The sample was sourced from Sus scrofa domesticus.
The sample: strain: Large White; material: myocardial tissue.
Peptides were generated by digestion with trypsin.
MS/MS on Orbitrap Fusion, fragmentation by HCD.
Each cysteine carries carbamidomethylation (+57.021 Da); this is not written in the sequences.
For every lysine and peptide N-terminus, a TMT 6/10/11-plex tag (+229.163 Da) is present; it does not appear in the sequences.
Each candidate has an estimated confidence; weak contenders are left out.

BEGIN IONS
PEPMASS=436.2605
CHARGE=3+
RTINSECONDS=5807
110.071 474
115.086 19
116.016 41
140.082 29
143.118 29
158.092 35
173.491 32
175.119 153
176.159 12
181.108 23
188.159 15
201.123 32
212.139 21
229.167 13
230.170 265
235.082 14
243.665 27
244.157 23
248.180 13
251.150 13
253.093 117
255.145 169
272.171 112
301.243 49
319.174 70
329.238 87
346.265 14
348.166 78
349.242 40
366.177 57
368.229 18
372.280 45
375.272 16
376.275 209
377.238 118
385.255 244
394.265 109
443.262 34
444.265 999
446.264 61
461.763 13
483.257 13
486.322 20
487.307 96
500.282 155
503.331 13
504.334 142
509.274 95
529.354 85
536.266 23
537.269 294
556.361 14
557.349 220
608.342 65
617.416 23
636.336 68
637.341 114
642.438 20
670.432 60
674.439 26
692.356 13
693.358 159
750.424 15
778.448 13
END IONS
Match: VDIIHDLPR (99%)
Elemental formula: C56[13C]4H100N15[15N]O16
Monoisotopic mass: 1305.7608 Da
Precursor error: -0.8 ppm
Backbone bonds with an ion: 8 of 8
Neutral mass: 1305.760 Da
Labelled peaks: [(110.071, "immonium H"), (158.092, "y_1-NH3"), (175.119, "y_1"), (230.170, "whole tag"), (251.150, "internal IH"), (253.093, "internal HD"), (255.145, "y_2-NH3"), (272.171, "y_2"), (301.243, "a_1"), (319.174, "y_5^2"), (329.238, "b_1"), (366.177, "internal IHD"), (368.229, "y_3-NH3"), (385.255, "y_3"), (444.265, "b_2"), (461.763, "b_6^2"), (483.257, "y_4-NH3"), (500.282, "y_4"), (529.354, "a_3"), (557.349, "b_3"), (637.341, "y_5"), (642.438, "a_4"), (670.432, "b_4"), (750.424, "y_6")]